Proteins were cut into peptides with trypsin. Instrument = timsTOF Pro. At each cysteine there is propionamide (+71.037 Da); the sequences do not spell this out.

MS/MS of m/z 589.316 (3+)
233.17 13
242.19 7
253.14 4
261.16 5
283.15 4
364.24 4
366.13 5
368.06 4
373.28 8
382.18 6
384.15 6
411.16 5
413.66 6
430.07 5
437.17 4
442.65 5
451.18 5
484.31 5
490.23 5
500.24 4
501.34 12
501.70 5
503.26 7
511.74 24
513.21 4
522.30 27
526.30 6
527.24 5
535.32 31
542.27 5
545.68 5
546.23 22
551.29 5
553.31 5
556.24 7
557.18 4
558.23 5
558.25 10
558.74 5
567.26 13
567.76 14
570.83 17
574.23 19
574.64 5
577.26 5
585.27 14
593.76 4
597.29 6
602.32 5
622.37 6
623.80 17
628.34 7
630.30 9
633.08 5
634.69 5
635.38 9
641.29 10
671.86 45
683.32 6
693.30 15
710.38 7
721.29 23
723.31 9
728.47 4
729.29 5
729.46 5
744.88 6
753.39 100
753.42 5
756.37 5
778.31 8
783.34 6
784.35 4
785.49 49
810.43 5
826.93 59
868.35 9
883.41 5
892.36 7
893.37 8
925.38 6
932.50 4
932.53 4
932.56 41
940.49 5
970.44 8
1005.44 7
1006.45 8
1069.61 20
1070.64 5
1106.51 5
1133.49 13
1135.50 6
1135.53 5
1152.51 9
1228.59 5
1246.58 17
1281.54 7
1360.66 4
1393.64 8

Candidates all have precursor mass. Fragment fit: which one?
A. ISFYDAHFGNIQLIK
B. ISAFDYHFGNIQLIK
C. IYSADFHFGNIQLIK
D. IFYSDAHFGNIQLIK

D; IFYSDAHFGNIQLIK. Matched fragment ions of the b and y series: 13 for A, 11 for B, 11 for C and 16 for D.

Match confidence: firm, 99%
Assignments: 753.39: y13^2; 826.93: y14^2; 785.49: y7; 671.86: y12^2; 932.56: y8; 535.32: y9^2; 1069.61: y9; 570.83: y10^2; 567.76: b10-H2O^2; 233.17: a2; 501.34: y4; 1152.51: b10; 373.28: y3; 1393.64: b12; 242.19: y2-H2O; 628.34: y11^2; 1135.50: b10-NH3; 744.88: b13-H2O^2; 261.16: b2; 411.16: int SDAH; 484.31: y4-NH3; 810.43: b14^2; 728.47: y6